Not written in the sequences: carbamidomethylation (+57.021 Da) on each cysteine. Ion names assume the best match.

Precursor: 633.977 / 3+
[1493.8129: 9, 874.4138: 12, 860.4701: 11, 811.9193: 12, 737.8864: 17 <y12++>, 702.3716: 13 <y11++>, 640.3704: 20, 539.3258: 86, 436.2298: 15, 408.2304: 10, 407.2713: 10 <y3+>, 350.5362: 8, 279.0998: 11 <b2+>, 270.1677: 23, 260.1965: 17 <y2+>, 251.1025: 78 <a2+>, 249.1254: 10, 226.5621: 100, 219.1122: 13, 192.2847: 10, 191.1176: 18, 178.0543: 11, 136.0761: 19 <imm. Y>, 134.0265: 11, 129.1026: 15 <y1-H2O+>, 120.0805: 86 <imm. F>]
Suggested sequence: DYFAFEEGKDKYFLK (confidence 90%)
Modifications: none | Molecular formula: C92H126N18O26 | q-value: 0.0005 | Measured neutral mass: 1898.909 Da

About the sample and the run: Organism(s): Fervidobacterium changbaicum. Sample details: strain: CBS-1; genome: CP026721. Digestion protease: trypsin. Source instrument: Orbitrap Exploris 480.